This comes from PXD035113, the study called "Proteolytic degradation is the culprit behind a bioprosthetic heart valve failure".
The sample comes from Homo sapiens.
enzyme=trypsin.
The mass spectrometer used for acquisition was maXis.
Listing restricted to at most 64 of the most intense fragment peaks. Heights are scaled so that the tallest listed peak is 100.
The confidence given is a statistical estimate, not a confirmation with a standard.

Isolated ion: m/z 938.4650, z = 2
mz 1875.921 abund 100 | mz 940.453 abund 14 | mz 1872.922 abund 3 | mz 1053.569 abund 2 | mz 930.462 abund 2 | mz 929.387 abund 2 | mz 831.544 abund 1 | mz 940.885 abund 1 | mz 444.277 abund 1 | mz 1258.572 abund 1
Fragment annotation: 444.277 [y4], 1053.569 [y10], 1258.572 [b11], 1875.921 [parent]
First choice: VYAC[Carbamidomethyl]EVTHQGLSSPVTK
Probability: 60%
Precursor neutral mass: 1874.915 Da